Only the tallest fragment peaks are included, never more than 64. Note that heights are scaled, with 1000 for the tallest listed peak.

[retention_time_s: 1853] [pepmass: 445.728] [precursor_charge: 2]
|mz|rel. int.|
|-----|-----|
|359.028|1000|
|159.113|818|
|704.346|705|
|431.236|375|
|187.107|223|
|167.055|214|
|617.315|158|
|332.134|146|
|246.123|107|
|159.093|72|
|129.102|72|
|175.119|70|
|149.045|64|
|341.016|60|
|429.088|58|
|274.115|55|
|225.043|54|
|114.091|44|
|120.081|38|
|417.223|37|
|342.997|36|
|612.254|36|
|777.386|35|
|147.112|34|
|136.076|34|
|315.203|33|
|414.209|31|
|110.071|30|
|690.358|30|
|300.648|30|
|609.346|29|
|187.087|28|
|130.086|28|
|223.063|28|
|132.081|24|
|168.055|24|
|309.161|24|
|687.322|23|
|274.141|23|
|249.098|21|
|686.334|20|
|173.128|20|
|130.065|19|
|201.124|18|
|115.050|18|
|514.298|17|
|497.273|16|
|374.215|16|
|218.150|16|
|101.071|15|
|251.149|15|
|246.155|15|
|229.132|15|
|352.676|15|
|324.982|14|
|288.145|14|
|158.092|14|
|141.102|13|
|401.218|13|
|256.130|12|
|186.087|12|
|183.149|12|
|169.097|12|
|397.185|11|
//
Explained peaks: 175.119 -> y1 +R, 246.155 -> y2 +A, 374.215 -> y3 +Q, 431.236 -> y4 +G, 617.315 -> y5 +W, 309.161 -> y5^2, 704.346 -> y6 +S, 352.676 -> y6^2, 187.107 -> b2 +SV, 274.141 -> b3 +S, 158.092 -> y1-NH3, 229.132 -> y2-NH3, 414.209 -> y4-NH3, 300.648 -> y5-NH3^2, 686.334 -> y6-H2O, 687.322 -> y6-NH3, 169.097 -> b2-H2O, 256.130 -> b3-H2O, 159.113 -> a2, 186.087 -> GQ internal, 101.071 -> imm Q, 159.093 -> imm W
Proposed peptide: SVSWGQAR
Reliability: 0.99
Elemental formula: C38H59N13O12
Calculated monoisotopic mass: 889.4406 Da
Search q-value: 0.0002
Source protein: phosphoribosylanthranilate isomerase (AXG93_1793s1320, A0A176WG49)
Location: 100-107
Precursor neutral mass: 889.441 Da
Order not shown by the fragments: S1-V2

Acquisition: Species: Marchantia polymorpha. Sample conditions: run type: fraction series; material: thallus with rhizoids; pooled conditions: Tak-1, Tak-2, Mpfer-1, Mpmri-1; extract: strong cation exchange fractionation; fraction: SCX fraction 8. The protease used was trypsin. Instrument used: Q Exactive Plus. Fragmentation used: HCD.